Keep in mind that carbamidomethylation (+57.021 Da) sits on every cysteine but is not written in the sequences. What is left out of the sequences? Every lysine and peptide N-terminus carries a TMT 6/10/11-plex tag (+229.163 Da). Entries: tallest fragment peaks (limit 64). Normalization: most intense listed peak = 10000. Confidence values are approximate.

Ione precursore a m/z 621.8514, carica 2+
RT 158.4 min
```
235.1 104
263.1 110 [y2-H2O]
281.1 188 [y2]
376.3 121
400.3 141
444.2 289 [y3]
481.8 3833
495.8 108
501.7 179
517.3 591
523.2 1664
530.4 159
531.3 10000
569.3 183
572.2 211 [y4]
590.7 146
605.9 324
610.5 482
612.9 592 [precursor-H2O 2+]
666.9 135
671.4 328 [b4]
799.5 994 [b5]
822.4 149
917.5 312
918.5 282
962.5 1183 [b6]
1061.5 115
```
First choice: SQLLQYVY
Probability correct: 0.90
Formula: C56[13C]4H92N11[15N]O16; Precursor mass error: +1.9 ppm; Intensity explained: 17%; Backbone bonds with an ion: 3 of 7; Organism: Homo sapiens; Measured neutral mass: 1241.688 Da

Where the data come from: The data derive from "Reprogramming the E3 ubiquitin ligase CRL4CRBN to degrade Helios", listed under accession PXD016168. This one is from Homo sapiens. Conditions of this sample: run type: fraction series; strain: Jurkat; material: cells; health: T-cell acute lymphoblastic leukemia cell line; time: 4 hours; tmt channels: vehicle (DMSO) x3, ALV1 1 µM, ALV2 1 µM; fraction: 6. Digestion of the proteins employed trypsin. Fragmentation: CID; instrument: Orbitrap Fusion Lumos. Low-resolution MS/MS; allow 0.5 m/z on fragment masses.